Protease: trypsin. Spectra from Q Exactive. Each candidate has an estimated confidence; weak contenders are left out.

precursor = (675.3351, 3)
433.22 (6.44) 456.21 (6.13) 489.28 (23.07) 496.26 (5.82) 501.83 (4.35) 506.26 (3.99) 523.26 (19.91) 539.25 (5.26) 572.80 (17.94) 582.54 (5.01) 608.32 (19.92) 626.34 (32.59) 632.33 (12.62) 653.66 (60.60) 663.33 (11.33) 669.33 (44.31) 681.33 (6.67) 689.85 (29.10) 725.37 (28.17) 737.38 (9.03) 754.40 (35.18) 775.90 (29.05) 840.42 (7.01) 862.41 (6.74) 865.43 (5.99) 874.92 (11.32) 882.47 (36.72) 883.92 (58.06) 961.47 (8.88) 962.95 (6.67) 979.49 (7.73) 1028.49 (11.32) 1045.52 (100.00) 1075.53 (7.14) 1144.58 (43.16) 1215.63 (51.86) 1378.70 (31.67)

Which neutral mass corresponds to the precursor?
The expression (m/z − 1.00728) × 3 evaluates to 2022.983 Da.

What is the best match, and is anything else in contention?
EKSETAYAVYQQHLSNR, probability 99%

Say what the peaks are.
433.22 y7-NH3++, 456.21 b4-H2O+, 489.28 y4+, 523.26 y8++, 572.80 y9++, 608.32 y10++, 626.34 y5+, 632.33 y16+++, 669.33 p-H2O+++, 681.33 y11-NH3++, 689.85 y11++, 725.37 y12++, 737.38 y6-NH3+, 754.40 y6+, 775.90 y13++, 840.42 y14++, 862.41 b8-H2O+, 865.43 y7-NH3+, 874.92 y15-H2O++, 882.47 y7+, 883.92 y15++, 961.47 b9-H2O+, 979.49 b9+, 1028.49 y8-NH3+, 1045.52 y8+, 1144.58 y9+, 1215.63 y10+, 1378.70 y11+